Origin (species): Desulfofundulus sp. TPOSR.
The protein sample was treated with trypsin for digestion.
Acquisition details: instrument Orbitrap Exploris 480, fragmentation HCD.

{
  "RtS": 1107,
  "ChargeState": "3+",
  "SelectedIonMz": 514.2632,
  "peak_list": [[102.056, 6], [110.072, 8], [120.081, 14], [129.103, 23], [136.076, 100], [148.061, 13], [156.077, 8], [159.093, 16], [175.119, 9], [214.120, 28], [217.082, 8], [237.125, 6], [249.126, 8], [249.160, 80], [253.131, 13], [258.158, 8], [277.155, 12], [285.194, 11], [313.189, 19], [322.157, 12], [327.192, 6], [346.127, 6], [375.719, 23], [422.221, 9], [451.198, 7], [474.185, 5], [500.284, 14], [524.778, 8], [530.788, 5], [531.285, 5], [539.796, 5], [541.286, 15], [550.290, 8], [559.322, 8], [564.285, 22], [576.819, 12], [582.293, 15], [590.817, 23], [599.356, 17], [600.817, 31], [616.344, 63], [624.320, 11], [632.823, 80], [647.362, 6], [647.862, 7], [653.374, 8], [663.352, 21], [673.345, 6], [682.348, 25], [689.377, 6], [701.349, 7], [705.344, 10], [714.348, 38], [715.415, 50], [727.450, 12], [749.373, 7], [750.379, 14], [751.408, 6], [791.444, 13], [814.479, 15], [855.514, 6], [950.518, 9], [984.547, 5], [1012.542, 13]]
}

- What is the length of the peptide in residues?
  Number of residues: 12.

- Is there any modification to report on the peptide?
  Yes; oxidation on M11.

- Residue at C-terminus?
  Arginine, symbol R.

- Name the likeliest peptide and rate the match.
  IYTDEQKVLEM[Oxidation]R, probability 0.99

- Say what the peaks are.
  - imm. E, 102.056
- imm. Y, 136.076
- y1, 175.119
- a2, 249.160
- y2-CH4SO, 258.158
- b2, 277.155
- y2, 322.157
- TDE internal, 346.127
- y3, 451.198
- TDEQ internal, 474.185
- y4-CH4SO, 500.284
- y8++, 524.778
- y9-CH4SO++, 550.290
- y4, 564.285
- y9++, 582.293
- y5-CH4SO, 599.356
- y10-CH4SO++, 600.817
- y10++, 632.823
- y5, 663.352
- y11-CH4SO++, 682.348
- y11-H2O++, 705.344
- y11++, 714.348
- y6-CH4SO, 727.450
- y6, 791.444
- y8-CH4SO, 984.547

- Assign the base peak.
  The peak at m/z 136.076 belongs to imm. Y, i.e. the immonium ion of tyrosine.

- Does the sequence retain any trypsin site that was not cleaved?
  The chain stayed uncut after K7, which makes 1.

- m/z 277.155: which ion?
  The peak at m/z 277.155 is assigned to b2, which represents the first 2 residues (IY), charge 1+.

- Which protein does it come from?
  CO-methylating acetyl-CoA synthase (SAMN02745219_00980, A0A1M6DN89, Desulfofundulus thermosubterraneus), residues 470 to 481; number of other genes with the same peptide: 1.